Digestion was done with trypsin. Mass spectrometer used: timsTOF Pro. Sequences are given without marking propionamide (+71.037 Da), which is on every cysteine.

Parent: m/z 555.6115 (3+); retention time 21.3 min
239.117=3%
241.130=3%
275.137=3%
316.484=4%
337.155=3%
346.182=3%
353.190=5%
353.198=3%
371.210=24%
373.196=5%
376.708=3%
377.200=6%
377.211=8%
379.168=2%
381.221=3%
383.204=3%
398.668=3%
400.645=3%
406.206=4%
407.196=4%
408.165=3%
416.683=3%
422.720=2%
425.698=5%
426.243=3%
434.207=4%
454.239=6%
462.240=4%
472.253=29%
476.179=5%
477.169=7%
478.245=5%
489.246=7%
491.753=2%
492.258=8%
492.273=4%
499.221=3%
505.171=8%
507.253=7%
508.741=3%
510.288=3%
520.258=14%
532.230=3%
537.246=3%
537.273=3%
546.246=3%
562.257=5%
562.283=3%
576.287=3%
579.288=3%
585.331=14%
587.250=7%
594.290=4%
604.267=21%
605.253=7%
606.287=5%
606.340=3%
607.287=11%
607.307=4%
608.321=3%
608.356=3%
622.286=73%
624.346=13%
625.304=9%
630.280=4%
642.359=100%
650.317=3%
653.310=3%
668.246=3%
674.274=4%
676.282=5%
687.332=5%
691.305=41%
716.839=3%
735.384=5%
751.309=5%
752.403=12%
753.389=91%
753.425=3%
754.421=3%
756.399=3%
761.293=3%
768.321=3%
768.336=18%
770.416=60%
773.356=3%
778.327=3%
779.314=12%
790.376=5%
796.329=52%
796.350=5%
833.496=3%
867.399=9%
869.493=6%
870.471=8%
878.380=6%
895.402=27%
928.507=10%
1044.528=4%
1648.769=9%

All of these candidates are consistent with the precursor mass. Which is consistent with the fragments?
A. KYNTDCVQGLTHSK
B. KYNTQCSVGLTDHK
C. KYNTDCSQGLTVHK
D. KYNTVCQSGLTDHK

Best fit: A
Matched ions (b and y): 13 for A, 3 for B, 7 for C and 3 for D.

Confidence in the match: very strong
Peaks accounted for:
mz,ion
371.21,y3
472.25,y4
585.33,y5
642.36,y6
770.42,y7
869.49,y8
687.33,y12++
406.21,b3
507.25,b4
622.29,b5
796.33,b6
398.67,b6++
895.40,b7
353.19,y3-H2O
454.24,y4-H2O
624.35,y6-H2O
752.40,y7-H2O
753.39,y7-NH3
376.71,y7-H2O++
377.20,y7-NH3++
426.24,y8-H2O++
275.14,b2-NH3
489.25,b4-H2O
604.27,b5-H2O
605.25,b5-NH3
778.33,b6-H2O
779.31,b6-NH3
878.38,b7-NH3
532.23,b9-NH3++
594.29,a5
768.34,a6
867.40,a7
239.12,internal-TH
505.17,internal-NTDC